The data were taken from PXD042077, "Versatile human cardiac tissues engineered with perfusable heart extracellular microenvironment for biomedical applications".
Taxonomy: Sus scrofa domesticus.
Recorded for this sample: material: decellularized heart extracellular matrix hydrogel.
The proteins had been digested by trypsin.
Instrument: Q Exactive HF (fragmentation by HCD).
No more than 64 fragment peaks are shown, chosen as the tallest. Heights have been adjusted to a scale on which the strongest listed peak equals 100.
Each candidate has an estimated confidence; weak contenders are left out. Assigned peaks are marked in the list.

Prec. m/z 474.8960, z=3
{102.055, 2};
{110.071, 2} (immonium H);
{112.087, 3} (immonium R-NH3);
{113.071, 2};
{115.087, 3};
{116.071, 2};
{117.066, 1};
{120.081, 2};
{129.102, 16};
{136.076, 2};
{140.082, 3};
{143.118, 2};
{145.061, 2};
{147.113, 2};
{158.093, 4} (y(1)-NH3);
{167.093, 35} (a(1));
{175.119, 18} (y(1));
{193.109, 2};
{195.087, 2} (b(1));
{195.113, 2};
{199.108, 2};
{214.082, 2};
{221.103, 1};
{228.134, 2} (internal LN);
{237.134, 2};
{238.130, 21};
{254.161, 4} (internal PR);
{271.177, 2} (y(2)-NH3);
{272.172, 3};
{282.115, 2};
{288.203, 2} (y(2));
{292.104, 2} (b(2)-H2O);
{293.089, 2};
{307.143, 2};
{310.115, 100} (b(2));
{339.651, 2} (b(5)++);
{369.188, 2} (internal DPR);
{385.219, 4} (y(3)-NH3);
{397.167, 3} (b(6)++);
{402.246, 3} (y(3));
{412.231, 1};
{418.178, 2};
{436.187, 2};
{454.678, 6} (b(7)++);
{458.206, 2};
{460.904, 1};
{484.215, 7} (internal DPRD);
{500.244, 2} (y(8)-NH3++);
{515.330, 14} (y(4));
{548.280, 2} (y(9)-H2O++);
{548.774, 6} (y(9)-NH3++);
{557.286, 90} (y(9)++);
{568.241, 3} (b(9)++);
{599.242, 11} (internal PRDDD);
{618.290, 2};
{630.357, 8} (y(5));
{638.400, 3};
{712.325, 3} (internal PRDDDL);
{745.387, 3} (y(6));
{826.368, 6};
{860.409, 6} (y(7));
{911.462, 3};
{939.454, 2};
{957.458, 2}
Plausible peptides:
- [+57.0215]-HDPRDDDLNLR (0.55)
- H[+57.0215]DPRDDDLNLR (0.35)
These differ only in where the modification sits.
Observed mass: 1421.666 Da